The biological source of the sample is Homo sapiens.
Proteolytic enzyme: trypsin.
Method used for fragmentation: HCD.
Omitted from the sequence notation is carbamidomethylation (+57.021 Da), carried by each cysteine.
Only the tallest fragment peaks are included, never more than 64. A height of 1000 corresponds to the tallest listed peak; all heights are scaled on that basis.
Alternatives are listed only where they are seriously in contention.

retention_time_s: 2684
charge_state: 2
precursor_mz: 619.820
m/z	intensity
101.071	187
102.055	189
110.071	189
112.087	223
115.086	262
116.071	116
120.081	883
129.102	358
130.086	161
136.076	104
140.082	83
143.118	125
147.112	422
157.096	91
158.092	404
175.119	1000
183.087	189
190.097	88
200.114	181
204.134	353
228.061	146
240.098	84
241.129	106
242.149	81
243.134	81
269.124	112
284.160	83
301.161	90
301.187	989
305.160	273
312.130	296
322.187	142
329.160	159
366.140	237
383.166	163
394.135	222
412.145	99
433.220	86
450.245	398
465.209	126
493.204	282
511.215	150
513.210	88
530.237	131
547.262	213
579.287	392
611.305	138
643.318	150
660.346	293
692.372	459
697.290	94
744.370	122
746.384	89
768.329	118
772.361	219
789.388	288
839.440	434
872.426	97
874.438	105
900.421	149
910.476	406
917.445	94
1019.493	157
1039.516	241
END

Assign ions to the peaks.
{"y1": 175.119, "y2": 322.187, "y3": 450.245, "y4": 579.287, "y5": 692.372, "y6": 839.440, "y7": 910.476, "y8": 1039.516, "b1": 200.114, "b2": 329.160, "b4": 547.262, "b5": 660.346, "b6": 789.388, "b7": 917.445, "y1-NH3": 158.092, "y2-NH3": 305.160, "y3-NH3": 433.220, "b2-NH3": 312.130, "b3-NH3": 383.166, "b4-NH3": 530.237, "b5-NH3": 643.318, "b6-NH3": 772.361, "b7-NH3": 900.421, "a2": 301.161, "precursor-NH3++": 611.305, "LE internal": 243.134, "immonium Q": 101.071, "immonium E": 102.055, "immonium R-NH3": 112.087, "immonium F": 120.081}

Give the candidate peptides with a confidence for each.
(carb)-REAFLEQFR, secure